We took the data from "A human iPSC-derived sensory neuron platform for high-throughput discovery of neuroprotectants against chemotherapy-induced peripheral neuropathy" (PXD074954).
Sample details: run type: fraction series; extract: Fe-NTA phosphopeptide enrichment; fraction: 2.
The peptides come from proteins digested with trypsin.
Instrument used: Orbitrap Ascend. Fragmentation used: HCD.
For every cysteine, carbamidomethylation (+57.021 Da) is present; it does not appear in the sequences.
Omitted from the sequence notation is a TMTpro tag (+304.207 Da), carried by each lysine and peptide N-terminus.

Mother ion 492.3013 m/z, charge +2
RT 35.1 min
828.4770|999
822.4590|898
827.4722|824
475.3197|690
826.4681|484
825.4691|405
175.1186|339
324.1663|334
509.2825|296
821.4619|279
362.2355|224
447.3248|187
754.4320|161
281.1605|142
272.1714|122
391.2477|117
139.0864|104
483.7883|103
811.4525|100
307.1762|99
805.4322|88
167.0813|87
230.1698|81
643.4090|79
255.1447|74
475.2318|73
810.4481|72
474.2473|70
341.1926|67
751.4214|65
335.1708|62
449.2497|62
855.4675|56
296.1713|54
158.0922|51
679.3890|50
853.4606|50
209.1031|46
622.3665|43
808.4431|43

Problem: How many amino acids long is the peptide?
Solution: 7 residues.

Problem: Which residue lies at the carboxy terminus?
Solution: Arginine, symbol R.

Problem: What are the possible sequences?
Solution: GIPAS[-18.0106]PR (prob. 90%)

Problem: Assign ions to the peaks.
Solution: y1 175.1186, y2 272.1714, y3 341.1926, y5 509.2825, y5^2 255.1447, y6 622.3665, b1 362.2355, b2 475.3197, b4 643.4090, y1-NH3 158.0922, y3-NH3 324.1663, a2 447.3248, prec-NH3^2 483.7883, internal PAS[-18.0106]P 335.1708

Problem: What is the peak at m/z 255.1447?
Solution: That's y5^2 at m/z 255.1447, in other words the last 5 residues (PASPR), charge 2+.